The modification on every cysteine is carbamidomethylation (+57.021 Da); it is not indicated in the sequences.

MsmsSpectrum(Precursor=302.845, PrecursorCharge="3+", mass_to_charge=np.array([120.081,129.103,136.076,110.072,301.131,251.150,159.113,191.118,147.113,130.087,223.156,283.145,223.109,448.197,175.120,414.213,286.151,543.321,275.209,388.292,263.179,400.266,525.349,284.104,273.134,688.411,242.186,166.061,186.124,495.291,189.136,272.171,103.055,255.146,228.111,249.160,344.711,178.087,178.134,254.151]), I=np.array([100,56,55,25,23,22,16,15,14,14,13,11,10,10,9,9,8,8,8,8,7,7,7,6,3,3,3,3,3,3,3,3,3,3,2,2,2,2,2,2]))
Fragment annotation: 120.081 -> imm(F); 129.103 -> y1-H2O; 136.076 -> imm(Y); 110.072 -> imm(H); 301.131 -> internal YH; 251.150 -> internal HL; 191.118 -> a2; 147.113 -> y1; 130.087 -> y1-NH3; 223.156 -> internal HL-CO; 448.197 -> internal FYH; 414.213 -> internal YHL; 275.209 -> y2; 388.292 -> y3; 263.179 -> y4++; 525.349 -> y4; 273.134 -> internal YH-CO; 688.411 -> y5; 242.186 -> internal LK; 344.711 -> y5++
ID: AFYHLKK
Estimated confidence: secure, 99%
Molecular formula: C45H67N11O9; Monoisotopic mass: 905.5123 Da; Intensity explained: 79%; Bond coverage: 5 of 6; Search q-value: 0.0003; Taxon: Neurospora crassa; Observed mass: 905.513 Da; Residues the ladder does not order: A1-F2

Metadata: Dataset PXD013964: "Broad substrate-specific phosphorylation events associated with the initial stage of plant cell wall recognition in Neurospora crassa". Origin (species): Neurospora crassa. Sample details: strain: FGSC 2489; genotype: wild type; medium: Vogel's salts, pre-grown on 2% sucrose; treatment: cellobiose; dose: 0.5%; time: 2 minute. Protein digestion was performed with trypsin. The spectra were recorded on Q Exactive.